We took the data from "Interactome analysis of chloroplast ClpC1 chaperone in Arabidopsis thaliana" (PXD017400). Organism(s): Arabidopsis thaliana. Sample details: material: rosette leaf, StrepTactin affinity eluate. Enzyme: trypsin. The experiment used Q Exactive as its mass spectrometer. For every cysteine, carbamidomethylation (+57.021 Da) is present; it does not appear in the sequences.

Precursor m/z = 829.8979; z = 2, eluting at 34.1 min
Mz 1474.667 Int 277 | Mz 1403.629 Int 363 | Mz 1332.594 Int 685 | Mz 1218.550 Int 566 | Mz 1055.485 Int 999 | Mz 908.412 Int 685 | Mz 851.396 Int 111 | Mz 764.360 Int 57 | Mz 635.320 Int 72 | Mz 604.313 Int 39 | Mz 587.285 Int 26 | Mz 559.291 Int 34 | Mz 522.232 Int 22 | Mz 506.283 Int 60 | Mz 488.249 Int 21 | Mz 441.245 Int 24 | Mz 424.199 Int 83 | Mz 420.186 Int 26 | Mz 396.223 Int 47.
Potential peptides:
1. ALAANYFGSEESMLR: 0.99
Theoretical neutral mass: 1657.7770 Da
Error: +2.6 ppm
Backbone bonds with an ion: 9 of 14
Measured neutral mass: 1657.781 Da
Stretches of unproven order: A1-L2, E11-R15
Matched peaks:
Mz 1474.667 Int 277 "y13" | Mz 1403.629 Int 363 "y12" | Mz 1332.594 Int 685 "y11" | Mz 1218.550 Int 566 "y10" | Mz 1055.485 Int 999 "y9" | Mz 908.412 Int 685 "y8" | Mz 851.396 Int 111 "y7" | Mz 764.360 Int 57 "y6" | Mz 635.320 Int 72 "y5" | Mz 604.313 Int 39 "b6" | Mz 587.285 Int 26 "b6-NH3" | Mz 559.291 Int 34 "unknown" | Mz 522.232 Int 22 "unknown" | Mz 506.283 Int 60 "unknown" | Mz 488.249 Int 21 "unknown" | Mz 441.245 Int 24 "b5" | Mz 424.199 Int 83 "unknown" | Mz 420.186 Int 26 "AANY internal" | Mz 396.223 Int 47 "unknown".